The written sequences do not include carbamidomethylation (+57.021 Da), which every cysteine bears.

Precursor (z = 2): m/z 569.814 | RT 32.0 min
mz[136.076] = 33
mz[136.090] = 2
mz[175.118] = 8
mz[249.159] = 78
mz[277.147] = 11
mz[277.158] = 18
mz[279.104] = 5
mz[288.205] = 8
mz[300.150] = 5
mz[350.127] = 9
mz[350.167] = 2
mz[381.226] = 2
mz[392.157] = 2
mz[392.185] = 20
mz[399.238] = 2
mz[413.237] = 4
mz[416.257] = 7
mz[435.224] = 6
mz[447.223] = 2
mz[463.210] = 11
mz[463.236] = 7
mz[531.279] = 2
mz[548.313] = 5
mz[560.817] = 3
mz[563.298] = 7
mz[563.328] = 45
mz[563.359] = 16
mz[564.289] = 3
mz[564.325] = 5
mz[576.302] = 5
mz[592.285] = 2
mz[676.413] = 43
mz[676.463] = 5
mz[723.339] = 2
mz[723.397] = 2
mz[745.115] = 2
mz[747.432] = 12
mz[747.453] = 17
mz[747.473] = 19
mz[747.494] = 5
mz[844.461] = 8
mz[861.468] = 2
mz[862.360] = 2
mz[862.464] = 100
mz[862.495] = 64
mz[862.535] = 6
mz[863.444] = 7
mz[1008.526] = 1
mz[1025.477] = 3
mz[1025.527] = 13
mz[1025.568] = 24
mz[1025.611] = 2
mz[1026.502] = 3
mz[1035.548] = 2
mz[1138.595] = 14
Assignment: LYDALFQLR
Match confidence: 99%
PTMs: none | Elemental formula: C54H83N13O14 | Calculated mass: 1137.6182 Da | Matched intensity: 64% | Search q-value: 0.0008 | From protein: Chromatin-modifying protein 1a (T265_11150, A0A074ZYK7) | Location: 147-155 | Precursor neutral mass: 1137.613 Da | Residues whose order the peaks leave open: none
Assignments: {"136.076": "immonium Y", "175.118": "y1", "249.159": "a2", "277.158": "b2", "288.205": "y2", "300.150": "internal-DAL", "392.185": "b3", "399.238": "y3-NH3", "416.257": "y3", "435.224": "a4", "447.223": "internal-DALF", "463.210": "b4", "548.313": "a5", "560.817": "p-H2O++", "563.328": "y4", "564.325": "y4 isotope", "576.302": "b5", "676.413": "y5", "723.397": "b6", "747.453": "y6", "844.461": "y7-H2O", "862.464": "y7", "1008.526": "y8-NH3", "1025.527": "y8"}

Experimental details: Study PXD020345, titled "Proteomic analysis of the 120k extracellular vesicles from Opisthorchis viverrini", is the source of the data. Species sampled: Opisthorchis viverrini. Vesicles from adult fluke culture medium purified by ultracentrifugation and an iodixanol gradient; trypsin shaving, sonication cargo release, Triton/SDS membrane solubilisation; in-gel digestion (5 slices); Eksigent nanoLC C18, TripleTOF 6600, positive mode, information-dependent acquisition. Experimental condition: material: 120k extracellular vesicles from adult worm excretory/secretory products; medium: RPMI 1640 with 1% glucose; extract: intravesicular cargo proteins (sonication release); fraction: gel slice 5. Proteins were subjected to digestion with trypsin. The measurements were made on TripleTOF 6600.